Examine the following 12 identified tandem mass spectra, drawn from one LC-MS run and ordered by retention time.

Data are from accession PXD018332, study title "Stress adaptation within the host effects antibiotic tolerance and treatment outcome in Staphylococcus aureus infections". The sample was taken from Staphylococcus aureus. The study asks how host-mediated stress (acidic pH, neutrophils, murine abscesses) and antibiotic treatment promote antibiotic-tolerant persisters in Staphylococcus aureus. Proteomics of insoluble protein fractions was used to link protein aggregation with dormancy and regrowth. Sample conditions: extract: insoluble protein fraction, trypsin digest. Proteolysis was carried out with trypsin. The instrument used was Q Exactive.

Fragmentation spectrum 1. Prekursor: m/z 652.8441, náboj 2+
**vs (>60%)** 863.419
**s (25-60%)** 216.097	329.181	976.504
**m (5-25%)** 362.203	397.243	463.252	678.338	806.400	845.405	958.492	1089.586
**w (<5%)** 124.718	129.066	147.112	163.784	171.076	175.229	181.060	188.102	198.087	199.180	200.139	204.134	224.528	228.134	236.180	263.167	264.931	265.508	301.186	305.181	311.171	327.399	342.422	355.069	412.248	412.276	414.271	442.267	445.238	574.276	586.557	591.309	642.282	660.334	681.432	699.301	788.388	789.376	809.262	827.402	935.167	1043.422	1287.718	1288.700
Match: TNLIGQSQTGTGK, secure
Calculated monoisotopic mass: 1303.6732 Da
Precursor mass error: +0.3 ppm
Fragment annotation: y1 147.112; a2 188.102; b2-H2O 198.087; internal NL-CO 200.139; y2 204.134; b2 216.097; internal NL 228.134; a3 301.186; y3 305.181; b3-H2O 311.171; b3 329.181; y4 362.203; a4 414.271; b4 442.267; y5-H2O 445.238; y5 463.252; y6-NH3 574.276; y6 591.309; y7-H2O 660.334; y7 678.338; y8-H2O 788.388; y8-NH3 789.376; y8 806.400; y9-H2O 845.405; y9 863.419; y10-H2O 958.492; y10 976.504; y11 1089.586

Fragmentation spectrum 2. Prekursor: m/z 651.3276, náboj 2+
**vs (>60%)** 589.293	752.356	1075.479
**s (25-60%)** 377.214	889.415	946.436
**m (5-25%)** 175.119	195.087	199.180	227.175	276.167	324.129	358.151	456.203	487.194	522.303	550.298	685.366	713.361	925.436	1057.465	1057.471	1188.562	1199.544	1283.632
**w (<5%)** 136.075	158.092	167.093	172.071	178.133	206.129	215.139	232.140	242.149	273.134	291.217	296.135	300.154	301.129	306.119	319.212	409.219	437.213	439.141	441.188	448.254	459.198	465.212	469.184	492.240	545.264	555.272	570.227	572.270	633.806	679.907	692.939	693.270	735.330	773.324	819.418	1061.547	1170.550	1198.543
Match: LLEGHYPDTTR, secure
Calculated monoisotopic mass: 1300.6412 Da
Precursor mass error: -0.4 ppm
Fragment annotation: imm. Y 136.075; y1-NH3 158.092; internal GH-CO 167.093; y1 175.119; internal GH 195.087; a2 199.180; b2 227.175; internal HY-CO 273.134; y2 276.167; internal LEG 300.154; internal HY 301.129; internal EGH-H2O 306.119; internal EGH 324.129; internal GHY 358.151; y3 377.214; internal LEGH 437.213; y8-NH3++ 465.212; internal EGHY 487.194; y4 492.240; a5 522.303; b5 550.298; b10-H2O++ 555.272; y5-NH3 572.270; y5 589.293; a6 685.366; b6 713.361; y6-NH3 735.330; y6 752.356; y7 889.415; b8 925.436; y8 946.436; y9-H2O 1057.471; y9 1075.479; y10-H2O 1170.550; y10 1188.562

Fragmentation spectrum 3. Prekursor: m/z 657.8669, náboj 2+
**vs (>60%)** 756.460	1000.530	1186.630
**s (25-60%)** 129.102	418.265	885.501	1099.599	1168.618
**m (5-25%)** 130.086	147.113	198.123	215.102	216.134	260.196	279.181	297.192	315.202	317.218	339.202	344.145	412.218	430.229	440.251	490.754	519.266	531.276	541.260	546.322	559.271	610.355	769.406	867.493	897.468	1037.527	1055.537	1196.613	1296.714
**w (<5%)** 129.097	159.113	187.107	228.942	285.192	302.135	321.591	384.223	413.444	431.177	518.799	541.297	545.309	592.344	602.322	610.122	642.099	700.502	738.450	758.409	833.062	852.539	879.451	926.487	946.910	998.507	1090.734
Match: KSVDEPLQTGIK, secure
Calculated monoisotopic mass: 1313.7191 Da
Precursor mass error: +0.1 ppm
From protein: ATP synthase subunit alpha (atpA, P63675)
Taxon: Staphylococcus aureus
Fragment annotation: y1-H2O 129.102; y1-NH3 130.086; y1 147.113; internal SV-CO 159.113; internal SV 187.107; b2-H2O 198.123; internal VD 215.102; b2 216.134; y2 260.196; b3-H2O 297.192; internal SVD 302.135; b3 315.202; y3 317.218; internal PLQ 339.202; internal VDE 344.145; b4-H2O 412.218; y4 418.265; b4 430.229; internal SVDE 431.177; internal PLQT 440.251; b9-H2O++ 490.754; b10-H2O++ 519.266; a5 531.276; b5-H2O 541.260; y10-H2O++ 541.297; y5 546.322; b5 559.271; internal PLQTGI 610.355; y7-H2O 738.450; y7 756.460; b7 769.406; y8-H2O 867.493; b8-H2O 879.451; y8 885.501; b8 897.468; b9 998.507; y9 1000.530; b10-H2O 1037.527; b10 1055.537; y10 1099.599; b11 1168.618; y11 1186.630

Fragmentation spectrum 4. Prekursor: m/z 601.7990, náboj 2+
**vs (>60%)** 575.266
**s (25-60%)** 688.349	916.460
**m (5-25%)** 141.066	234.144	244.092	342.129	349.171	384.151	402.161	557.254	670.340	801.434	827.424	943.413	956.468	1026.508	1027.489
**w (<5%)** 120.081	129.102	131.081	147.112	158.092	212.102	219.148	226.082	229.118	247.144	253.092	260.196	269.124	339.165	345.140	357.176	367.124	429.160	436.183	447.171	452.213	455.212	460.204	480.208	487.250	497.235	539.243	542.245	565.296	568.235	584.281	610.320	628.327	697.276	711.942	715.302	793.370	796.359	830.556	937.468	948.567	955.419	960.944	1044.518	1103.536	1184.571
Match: GTQDILPEDSK, secure
Calculated monoisotopic mass: 1201.5826 Da
Precursor mass error: +0.7 ppm
Fragment annotation: y1-H2O 129.102; a2 131.081; b2-H2O 141.066; y1 147.112; internal DI 229.118; y2 234.144; internal QD 244.092; b3-H2O 269.124; internal PED 342.129; internal TQD 345.140; y3 349.171; internal QDI 357.176; b4-H2O 384.151; b4 402.161; internal PEDS 429.160; internal LPED 455.212; y4-H2O 460.204; b5-H2O 497.235; y5-H2O 557.254; y5 575.266; b6-H2O 610.320; b6 628.327; y6-H2O 670.340; y6 688.349; y7 801.434; y8 916.460; y9-H2O 1026.508; y9-NH3 1027.489; y9 1044.518

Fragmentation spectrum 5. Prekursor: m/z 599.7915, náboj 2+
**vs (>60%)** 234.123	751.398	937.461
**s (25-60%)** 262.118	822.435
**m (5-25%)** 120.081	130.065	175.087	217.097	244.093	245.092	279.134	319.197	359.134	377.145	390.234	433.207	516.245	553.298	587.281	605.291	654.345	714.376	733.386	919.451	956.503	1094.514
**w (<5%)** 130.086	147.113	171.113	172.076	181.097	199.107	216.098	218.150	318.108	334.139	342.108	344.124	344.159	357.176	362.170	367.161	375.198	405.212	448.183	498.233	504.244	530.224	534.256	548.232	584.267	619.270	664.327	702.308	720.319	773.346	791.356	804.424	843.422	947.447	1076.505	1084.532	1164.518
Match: NFDAPTYATAK, secure
Calculated monoisotopic mass: 1197.5666 Da
Precursor mass error: +1.5 ppm
From protein: 2,3-bisphosphoglycerate-independent phosphoglycerate mutase (gpmI, P64269)
Taxon: Staphylococcus aureus
Fragment annotation: imm. F 120.081; y1-NH3 130.086; y1 147.113; internal PT-CO 171.113; internal PT-H2O 181.097; internal PT 199.107; y2 218.150; a2 234.123; b2-NH3 245.092; b2 262.118; y3 319.197; internal FDA 334.139; internal PTY-H2O 344.159; b3-H2O 359.134; internal PTY 362.170; b3 377.145; y4 390.234; internal APTY 433.207; b4 448.183; y10-NH3++ 534.256; y5 553.298; internal PTYATA 605.291; y6 654.345; y7-H2O 733.386; y7 751.398; y8-H2O 804.424; y8 822.435; y9-H2O 919.451; y9 937.461; y10 1084.532

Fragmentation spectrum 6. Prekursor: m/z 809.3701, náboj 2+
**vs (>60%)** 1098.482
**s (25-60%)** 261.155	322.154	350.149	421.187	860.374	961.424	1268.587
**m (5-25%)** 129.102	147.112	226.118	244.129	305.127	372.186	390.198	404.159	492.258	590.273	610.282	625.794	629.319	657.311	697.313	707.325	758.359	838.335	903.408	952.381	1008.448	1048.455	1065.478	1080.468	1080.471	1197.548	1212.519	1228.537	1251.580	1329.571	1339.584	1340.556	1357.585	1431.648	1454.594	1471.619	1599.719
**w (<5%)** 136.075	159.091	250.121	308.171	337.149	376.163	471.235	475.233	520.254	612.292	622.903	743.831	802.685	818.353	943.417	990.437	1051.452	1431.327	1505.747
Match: WYAVHTYSGYENK, secure
Calculated monoisotopic mass: 1616.7260 Da
Precursor mass error: -0.2 ppm
From protein: Transcription termination/antitermination protein NusG (nusG, P0A095)
Taxon: Staphylococcus aureus
Fragment annotation: y1-H2O 129.102; imm. Y 136.075; y1 147.112; imm. W 159.091; y2-NH3 244.129; y2 261.155; internal AVH 308.171; a2 322.154; b2 350.149; y3-H2O 372.186; y3 390.198; b3 421.187; internal YAVH 471.235; a4 492.258; b4 520.254; y10-H2O++ 590.273; y5 610.282; y11-H2O++ 625.794; a5 629.319; b5 657.311; y6 697.313; y12-H2O++ 707.325; b6 758.359; y7 860.374; b7-H2O 903.408; y8-H2O 943.417; y8 961.424; b8-H2O 990.437; b8 1008.448; b9 1065.478; y9-H2O 1080.471; y9 1098.482; y10 1197.548; b10 1228.537; y11 1268.587; b11 1357.585; y12 1431.648; b12-NH3 1454.594; b12 1471.619

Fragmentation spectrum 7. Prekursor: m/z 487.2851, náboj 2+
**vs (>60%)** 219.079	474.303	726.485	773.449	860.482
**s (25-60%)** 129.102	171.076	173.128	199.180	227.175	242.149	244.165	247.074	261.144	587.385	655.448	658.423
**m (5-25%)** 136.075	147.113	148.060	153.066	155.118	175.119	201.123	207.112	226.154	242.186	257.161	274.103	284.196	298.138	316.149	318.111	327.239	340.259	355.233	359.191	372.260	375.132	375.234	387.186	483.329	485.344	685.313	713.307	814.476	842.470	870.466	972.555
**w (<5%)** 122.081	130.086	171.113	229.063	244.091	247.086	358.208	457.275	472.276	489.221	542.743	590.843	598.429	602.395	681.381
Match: LSDAIVTVR, secure
Calculated monoisotopic mass: 972.5604 Da
Precursor mass error: -4.9 ppm
Fragment annotation: a2 173.128; y1 175.119; b2 201.123; y2-NH3 257.161; internal SDA 274.103; internal AIV 284.196; b3-H2O 298.138; b3 316.149; y3-NH3 358.208; a4 359.191; y3 375.234; b4 387.186; y4-NH3 457.275; y4 474.303; y5 587.385; y6 658.423; y7 773.449; y8-H2O 842.470; y8 860.482

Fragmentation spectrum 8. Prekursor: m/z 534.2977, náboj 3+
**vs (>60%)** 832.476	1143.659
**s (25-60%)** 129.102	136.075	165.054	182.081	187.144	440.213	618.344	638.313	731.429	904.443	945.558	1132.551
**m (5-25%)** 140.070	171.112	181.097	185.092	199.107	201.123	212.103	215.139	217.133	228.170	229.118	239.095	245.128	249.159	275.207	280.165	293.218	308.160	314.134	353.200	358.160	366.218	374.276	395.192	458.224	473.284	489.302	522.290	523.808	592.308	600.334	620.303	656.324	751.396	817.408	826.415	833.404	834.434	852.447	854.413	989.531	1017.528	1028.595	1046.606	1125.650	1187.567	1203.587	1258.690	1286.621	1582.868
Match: QTIDPTLTLEDVKK, secure
Calculated monoisotopic mass: 1599.8720 Da
Precursor mass error: -0.4 ppm
From protein: RNA polymerase sigma factor SigA (sigA, P0A0I8)
Taxon: Staphylococcus aureus
Fragment annotation: y1-H2O 129.102; internal PT-CO 171.112; internal PT-H2O 181.097; internal TI-CO 187.144; internal PT 199.107; internal ID-CO 201.123; b2-H2O 212.103; internal TI 215.139; internal VK 228.170; internal ID 229.118; y2 275.207; internal DPT 314.134; internal LED 358.160; y6++ 366.218; y3 374.276; b4-H2O 440.213; b4 458.224; y8++ 473.284; y4 489.302; y9++ 523.808; y5-H2O 600.334; y5 618.344; b6-H2O 638.313; b6 656.324; y6 731.429; b7-H2O 751.396; y7 832.476; b8-H2O 852.447; y8 945.558; y9-H2O 1028.595; y9 1046.606; y10-H2O 1125.650; y10 1143.659; y11 1258.690

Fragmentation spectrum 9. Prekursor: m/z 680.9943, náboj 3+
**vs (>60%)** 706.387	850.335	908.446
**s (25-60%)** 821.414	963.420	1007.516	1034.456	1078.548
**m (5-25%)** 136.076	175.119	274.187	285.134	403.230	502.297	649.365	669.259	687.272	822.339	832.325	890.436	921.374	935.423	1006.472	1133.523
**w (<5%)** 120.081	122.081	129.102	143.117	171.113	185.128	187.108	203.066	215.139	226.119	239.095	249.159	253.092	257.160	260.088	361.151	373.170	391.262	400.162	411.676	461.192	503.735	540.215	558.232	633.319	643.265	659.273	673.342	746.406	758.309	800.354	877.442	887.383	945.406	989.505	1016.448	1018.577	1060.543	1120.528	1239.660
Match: FHDGTEYIAVSDGFVEVR, secure
Calculated monoisotopic mass: 2039.9589 Da
Precursor mass error: +1.1 ppm
From protein: ATP synthase epsilon chain (atpC, P63664)
Taxon: Staphylococcus aureus
Fragment annotation: imm. F 120.081; imm. Y 136.076; internal AV-CO 143.117; internal AV 171.113; y1 175.119; internal IA 185.128; internal VS 187.108; internal SD 203.066; internal HD 253.092; y2-NH3 257.160; internal SDG 260.088; y2 274.187; b2 285.134; internal AVSD 373.170; b3 400.162; y3 403.230; y4 502.297; b5-H2O 540.215; b5 558.232; y5 649.365; a6 659.273; b6-H2O 669.259; b6 687.272; y6 706.387; y7 821.414; a7 822.339; b7-H2O 832.325; b7 850.335; y8-H2O 890.436; y8 908.446; a8 935.423; b8-H2O 945.406; b8 963.420; y9-H2O 989.505; y9 1007.516; b9-H2O 1016.448; b9 1034.456; y10-H2O 1060.543; y10 1078.548; b10 1133.523

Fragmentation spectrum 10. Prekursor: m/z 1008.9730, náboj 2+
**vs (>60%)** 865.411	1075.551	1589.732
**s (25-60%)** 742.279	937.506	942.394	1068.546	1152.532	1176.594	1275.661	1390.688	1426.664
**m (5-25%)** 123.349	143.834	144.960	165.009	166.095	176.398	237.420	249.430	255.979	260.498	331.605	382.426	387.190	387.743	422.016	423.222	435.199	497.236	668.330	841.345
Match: DTWSHDVTPLPMDVFEK, probable
Calculated monoisotopic mass: 2015.9299 Da
Precursor mass error: +0.8 ppm
Fragment annotation: y3 423.222; b6 742.279; b7 841.345; y7 865.411; b8 942.394; y9 1075.551; b10 1152.532; y10 1176.594; y11 1275.661; y12 1390.688

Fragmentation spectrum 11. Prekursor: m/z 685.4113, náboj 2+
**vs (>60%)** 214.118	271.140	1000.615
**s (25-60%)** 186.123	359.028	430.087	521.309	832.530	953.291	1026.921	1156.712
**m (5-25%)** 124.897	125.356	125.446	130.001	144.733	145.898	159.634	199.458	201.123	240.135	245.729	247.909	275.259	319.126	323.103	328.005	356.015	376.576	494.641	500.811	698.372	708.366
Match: NVGVPALVVFLNK, probable
Calculated monoisotopic mass: 1368.8129 Da
Precursor mass error: -3.6 ppm
From protein: Elongation factor Tu (tuf, P64028)
Taxon: Staphylococcus aureus
Fragment annotation: a2 186.123; b2 214.118; b3 271.140; y9++ 500.811; y4 521.309; y7 832.530; y9 1000.615; y11 1156.712

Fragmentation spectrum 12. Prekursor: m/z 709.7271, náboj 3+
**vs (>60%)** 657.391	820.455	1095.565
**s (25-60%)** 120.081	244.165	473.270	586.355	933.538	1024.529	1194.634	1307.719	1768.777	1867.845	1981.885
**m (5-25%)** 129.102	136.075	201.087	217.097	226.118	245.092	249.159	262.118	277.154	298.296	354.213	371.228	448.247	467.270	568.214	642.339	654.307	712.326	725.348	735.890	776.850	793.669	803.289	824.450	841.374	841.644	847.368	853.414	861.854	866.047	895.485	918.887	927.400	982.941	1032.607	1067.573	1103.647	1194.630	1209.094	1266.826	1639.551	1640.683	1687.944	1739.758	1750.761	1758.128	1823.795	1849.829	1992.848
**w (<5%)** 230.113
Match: KLEPQDIAEAVLYALTQPK, secure
Calculated monoisotopic mass: 2126.1623 Da
Precursor mass error: -1.3 ppm
Fragment annotation: y1-H2O 129.102; imm. Y 136.075; internal AE 201.087; internal PQ 226.118; internal TQ 230.113; y2 244.165; internal LY-CO 249.159; internal LY 277.154; y3-H2O 354.213; b3 371.228; b8++ 448.247; y8++ 467.270; y4 473.270; y5 586.355; internal PQDIAE 654.307; y6 657.391; b13++ 735.890; y7 820.455; b7 824.450; b8 895.485; y8 933.538; b9 1024.529; y9 1032.607; a10 1067.573; b10 1095.565; y10 1103.647; b11 1194.634; b12 1307.719